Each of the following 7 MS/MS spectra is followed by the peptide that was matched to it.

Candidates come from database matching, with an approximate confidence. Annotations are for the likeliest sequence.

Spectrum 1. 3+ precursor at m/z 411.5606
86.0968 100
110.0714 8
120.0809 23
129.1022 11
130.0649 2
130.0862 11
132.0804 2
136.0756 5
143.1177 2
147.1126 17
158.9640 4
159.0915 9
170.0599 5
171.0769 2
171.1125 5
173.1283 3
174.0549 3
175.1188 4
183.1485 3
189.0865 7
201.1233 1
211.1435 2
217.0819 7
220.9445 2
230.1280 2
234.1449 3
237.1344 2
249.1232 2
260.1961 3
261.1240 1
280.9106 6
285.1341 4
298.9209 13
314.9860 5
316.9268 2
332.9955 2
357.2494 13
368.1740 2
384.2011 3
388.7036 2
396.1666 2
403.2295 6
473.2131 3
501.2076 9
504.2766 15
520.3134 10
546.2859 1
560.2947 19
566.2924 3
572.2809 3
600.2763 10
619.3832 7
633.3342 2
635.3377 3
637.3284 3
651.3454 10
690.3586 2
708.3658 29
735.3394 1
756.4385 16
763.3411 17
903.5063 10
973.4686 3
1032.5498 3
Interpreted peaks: 147.1126 (y1), 260.1961 (y2), 357.2494 (y3), 520.3134 (y4), 619.3832 (y5), 756.4385 (y6), 903.5063 (y7), 1032.5498 (y8), 560.2947 (y9^2), 201.1233 (b2), 973.4686 (b8), 129.1022 (y1-18), 130.0862 (y1-17), 173.1283 (a2), 183.1485 (internal PL-28), 189.0865 (internal SE-28), 211.1435 (internal PL), 217.0819 (internal SE), 237.1344 (internal HV), 261.1240 (internal YP), 285.1341 (internal FH), 384.2011 (internal FHV), 501.2076 (internal SEFH), 86.0968 (immonium L/I), 110.0714 (immonium H), 120.0809 (immonium F), 136.0756 (immonium Y)
Likeliest peptide: ISEFHVYPLK (prob. 99%)
Modifications: none
Mass error: -0.1 ppm
Backbone bonds with an ion: 9 of 9
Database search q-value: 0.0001
Source protein: Glucose/Sorbosone dehydrogenase domain-containing protein (NCAV_0605, A0A2K5AQ60)
Neutral mass: 1231.660 Da
Stretches of unproven order: none

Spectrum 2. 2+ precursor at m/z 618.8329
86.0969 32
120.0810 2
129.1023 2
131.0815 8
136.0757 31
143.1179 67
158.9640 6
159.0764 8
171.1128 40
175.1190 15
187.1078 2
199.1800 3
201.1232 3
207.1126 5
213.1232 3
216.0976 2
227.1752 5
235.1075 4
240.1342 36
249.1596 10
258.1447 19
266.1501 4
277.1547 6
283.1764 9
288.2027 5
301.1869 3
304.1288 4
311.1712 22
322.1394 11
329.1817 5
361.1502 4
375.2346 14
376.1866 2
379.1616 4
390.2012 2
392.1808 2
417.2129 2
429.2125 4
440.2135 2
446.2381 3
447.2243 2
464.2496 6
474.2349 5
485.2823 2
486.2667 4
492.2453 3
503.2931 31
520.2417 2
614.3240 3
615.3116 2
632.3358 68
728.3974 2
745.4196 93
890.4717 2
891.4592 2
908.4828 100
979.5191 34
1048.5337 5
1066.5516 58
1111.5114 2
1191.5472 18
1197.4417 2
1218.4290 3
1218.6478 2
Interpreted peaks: 175.1190 (y1), 288.2027 (y2), 375.2346 (y3), 503.2931 (y4), 632.3358 (y5), 745.4196 (y6), 908.4828 (y7), 979.5191 (y8), 1066.5516 (y9), 171.1128 (b2), 258.1447 (b3), 329.1817 (b4), 492.2453 (b5), 485.2823 (y4-18), 486.2667 (y4-17), 614.3240 (y5-18), 615.3116 (y5-17), 728.3974 (y6-17), 890.4717 (y7-18), 891.4592 (y7-17), 1048.5337 (y9-18), 240.1342 (b3-18), 311.1712 (b4-18), 474.2349 (b5-18), 143.1179 (a2), 301.1869 (a4), 464.2496 (a5), 131.0815 (internal SA-28), 159.0764 (internal SA), 201.1232 (internal LS), 207.1126 (internal AY-28), 216.0976 (internal QS), 235.1075 (internal AY), 249.1596 (internal YL-28), 277.1547 (internal YL), 304.1288 (internal SAY-18), 322.1394 (internal SAY), 86.0969 (immonium L/I), 136.0757 (immonium Y)
Likeliest peptide: GLSAYLEQSIR (prob. 99%)
Modifications: none
Mass error: +0.2 ppm
Backbone bonds with an ion: 9 of 10
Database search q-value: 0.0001
Source protein: DUF2070 domain-containing protein (NCAV_0774, A0A2K5AQQ2)
Neutral mass: 1235.651 Da
Stretches of unproven order: G1-L2

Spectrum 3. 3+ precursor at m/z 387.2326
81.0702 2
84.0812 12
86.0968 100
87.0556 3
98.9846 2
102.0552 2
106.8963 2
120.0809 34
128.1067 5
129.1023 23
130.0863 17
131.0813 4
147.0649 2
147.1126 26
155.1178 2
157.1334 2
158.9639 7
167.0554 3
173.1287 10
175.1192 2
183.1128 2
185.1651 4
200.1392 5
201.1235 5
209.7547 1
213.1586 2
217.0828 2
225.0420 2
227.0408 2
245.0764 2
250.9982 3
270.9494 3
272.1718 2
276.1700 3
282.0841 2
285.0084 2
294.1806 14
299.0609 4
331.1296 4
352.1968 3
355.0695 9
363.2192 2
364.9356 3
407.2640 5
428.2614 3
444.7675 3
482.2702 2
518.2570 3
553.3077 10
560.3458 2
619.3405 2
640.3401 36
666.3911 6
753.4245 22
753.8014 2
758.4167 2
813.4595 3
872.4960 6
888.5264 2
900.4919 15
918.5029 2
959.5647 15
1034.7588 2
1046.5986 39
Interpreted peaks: 147.1126 (y1), 294.1806 (y2), 407.2640 (y3), 619.3405 (y5), 888.5264 (y7), 444.7675 (y7^2), 959.5647 (y8), 1046.5986 (y9), 201.1235 (b2), 753.4245 (b7), 129.1023 (y1-18), 130.0863 (y1-17), 276.1700 (y2-18), 758.4167 (y6-17), 183.1128 (b2-18), 173.1287 (a2), 428.2614 (internal SALR), 482.2702 (internal LRPD), 84.0812 (immonium K-17), 86.0968 (immonium L/I), 120.0809 (immonium F)
Likeliest peptide: LSALRPDIFK (prob. 99%)
Modifications: none
Mass error: -0.1 ppm
Backbone bonds with an ion: 7 of 9
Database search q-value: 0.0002
Source protein: Phosphate transport regulator (NCAV_0532, A0A2K5AQ26)
Neutral mass: 1158.676 Da
Stretches of unproven order: L4-R5, P6-D7

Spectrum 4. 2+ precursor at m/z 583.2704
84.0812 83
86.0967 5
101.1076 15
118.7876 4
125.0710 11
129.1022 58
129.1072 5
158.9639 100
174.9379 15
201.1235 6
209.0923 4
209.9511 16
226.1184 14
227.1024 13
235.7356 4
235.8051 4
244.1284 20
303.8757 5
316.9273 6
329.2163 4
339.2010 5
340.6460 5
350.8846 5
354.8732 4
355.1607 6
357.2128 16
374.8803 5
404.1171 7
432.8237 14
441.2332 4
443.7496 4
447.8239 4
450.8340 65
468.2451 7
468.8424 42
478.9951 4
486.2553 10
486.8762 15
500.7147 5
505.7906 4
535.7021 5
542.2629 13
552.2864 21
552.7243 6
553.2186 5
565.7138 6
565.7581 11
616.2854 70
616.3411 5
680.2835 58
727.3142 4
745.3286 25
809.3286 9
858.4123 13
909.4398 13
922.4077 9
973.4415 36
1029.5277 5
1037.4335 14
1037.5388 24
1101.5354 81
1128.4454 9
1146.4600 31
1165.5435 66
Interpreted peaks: 680.2835 (y5), 340.6460 (y5^2), 809.3286 (y6), 922.4077 (y7), 1037.4335 (y8), 244.1284 (b2), 357.2128 (b3), 486.2553 (b4), 616.2854 (y5-64), 745.3286 (y6-64), 858.4123 (y7-64), 973.4415 (y8-64), 226.1184 (b2-18), 227.1024 (b2-17), 339.2010 (b3-18), 468.2451 (b4-18), 101.1076 (a1), 329.2163 (a3), 1165.5435 (parent), 84.0812 (immonium K-17), 86.0967 (immonium L/I)
Likeliest peptide: KDIEPM[+15.9949]M[+15.9949]NR (prob. 99%)
Modifications: oxidation on M6 and oxidation on M7
Mass error: -0.4 ppm
Backbone bonds with an ion: 4 of 8
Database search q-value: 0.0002
Source protein: Archaetidylinositol phosphate synthase (NCAV_0754, A0A2K5AQN0)
Neutral mass: 1164.526 Da
Stretches of unproven order: P5-R9

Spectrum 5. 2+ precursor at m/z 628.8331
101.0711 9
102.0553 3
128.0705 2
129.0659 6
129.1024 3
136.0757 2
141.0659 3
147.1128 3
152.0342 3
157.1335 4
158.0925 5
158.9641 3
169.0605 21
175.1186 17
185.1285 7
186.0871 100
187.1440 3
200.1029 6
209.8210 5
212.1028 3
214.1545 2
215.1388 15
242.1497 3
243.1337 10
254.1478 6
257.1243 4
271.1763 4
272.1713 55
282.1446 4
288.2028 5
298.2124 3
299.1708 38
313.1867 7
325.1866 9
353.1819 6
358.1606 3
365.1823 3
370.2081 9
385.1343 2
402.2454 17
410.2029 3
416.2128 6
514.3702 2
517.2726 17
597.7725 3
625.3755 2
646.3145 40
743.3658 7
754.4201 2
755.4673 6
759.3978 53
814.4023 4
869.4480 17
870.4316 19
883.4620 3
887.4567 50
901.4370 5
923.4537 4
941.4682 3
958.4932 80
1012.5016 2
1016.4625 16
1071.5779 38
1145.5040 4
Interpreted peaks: 175.1186 (y1), 288.2028 (y2), 402.2454 (y3), 517.2726 (y4), 646.3145 (y5), 759.3978 (y6), 887.4567 (y7), 958.4932 (y8), 1071.5779 (y9), 186.0871 (b2), 299.1708 (b3), 370.2081 (b4), 869.4480 (y7-18), 870.4316 (y7-17), 941.4682 (y8-17), 169.0605 (b2-17), 282.1446 (b3-17), 353.1819 (b4-17), 158.0925 (a2), 271.1763 (a3), 157.1335 (internal LA-28), 185.1285 (internal LA), 200.1029 (internal AQ), 214.1545 (internal QL-28), 215.1388 (internal LE-28), 242.1497 (internal QL), 243.1337 (internal LE), 313.1867 (internal QLA), 358.1606 (internal LED), 101.0711 (immonium Q), 102.0553 (immonium E)
Likeliest peptide: GQLAQLEDNIR (prob. 99%)
Modifications: none
Mass error: -0.3 ppm
Backbone bonds with an ion: 9 of 10
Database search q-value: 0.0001
Source protein: Glycosyl transferase (NCAV_0347, A0A2K5APG3)
Neutral mass: 1255.652 Da
Stretches of unproven order: G1-Q2

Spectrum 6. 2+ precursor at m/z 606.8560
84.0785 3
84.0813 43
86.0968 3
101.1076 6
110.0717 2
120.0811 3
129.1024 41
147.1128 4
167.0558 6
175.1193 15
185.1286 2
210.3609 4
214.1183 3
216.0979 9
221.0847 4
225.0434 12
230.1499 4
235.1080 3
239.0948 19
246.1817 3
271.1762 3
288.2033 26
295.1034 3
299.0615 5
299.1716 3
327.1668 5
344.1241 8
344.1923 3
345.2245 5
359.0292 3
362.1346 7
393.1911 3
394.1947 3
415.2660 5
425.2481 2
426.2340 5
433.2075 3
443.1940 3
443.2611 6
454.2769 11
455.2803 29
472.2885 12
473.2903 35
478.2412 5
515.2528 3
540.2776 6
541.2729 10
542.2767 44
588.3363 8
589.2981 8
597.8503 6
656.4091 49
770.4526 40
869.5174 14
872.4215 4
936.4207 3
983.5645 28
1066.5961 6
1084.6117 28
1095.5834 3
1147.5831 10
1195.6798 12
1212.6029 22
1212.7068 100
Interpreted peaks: 175.1193 (y1), 345.2245 (y3), 656.4091 (y6), 770.4526 (y7), 869.5174 (y8), 983.5645 (y9), 1084.6117 (y10), 230.1499 (b2), 344.1923 (b3), 443.2611 (b4), 271.1762 (y5-18^2), 1066.5961 (y10-18), 327.1668 (b3-17), 425.2481 (b4-18), 426.2340 (b4-17), 540.2776 (b5-17), 101.1076 (a1), 415.2660 (a4), 597.8503 (parent-18^2), 1212.7068 (parent), 84.0813 (immonium K-17), 86.0968 (immonium L/I)
Likeliest peptide: KTNVNPTIVAR (prob. 99%)
Modifications: none
Mass error: -1.0 ppm
Backbone bonds with an ion: 7 of 10
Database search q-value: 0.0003
Source protein: DUF432 domain-containing protein (NCAV_1319, A0A2K5AS74)
Neutral mass: 1211.697 Da
Stretches of unproven order: P6-I8, V9-A10

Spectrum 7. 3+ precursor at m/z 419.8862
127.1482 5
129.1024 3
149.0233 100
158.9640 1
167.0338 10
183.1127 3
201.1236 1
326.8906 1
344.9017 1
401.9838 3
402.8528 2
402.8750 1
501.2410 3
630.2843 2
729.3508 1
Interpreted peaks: 501.2410 (y4), 630.2843 (y5), 729.3508 (y6), 201.1236 (a2)
Likeliest peptide: EVATKVEPNDR (prob. 90%)
Modifications: none
Mass error: +0.5 ppm
Backbone bonds with an ion: 3 of 10
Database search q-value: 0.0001
Source protein: Thermosome subunit (ths, A0A2K5AQY0)
Neutral mass: 1256.637 Da
Stretches of unproven order: E1-K5, P8-R11

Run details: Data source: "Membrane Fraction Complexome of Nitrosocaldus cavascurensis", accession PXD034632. In terms of species, the sample is from Candidatus Nitrosocaldus cavascurensis. The study investigates the subunit composition of the archaeal ammonia monooxygenase (AMO) complex using blue-native PAGE complexome profiling of membrane protein complexes. This dataset covers the thermophilic ammonia-oxidizing archaeon Nitrosocaldus cavascurensis, grown as a bioreactor batch culture; selected gel bands from one membrane preparation were analysed by mass spectrometry. Proteins were digested with trypsin. The instrument was Q Exactive HF. The peak lists were processed by MaxQuant, which moves fragments of known charge to their 1+ m/z.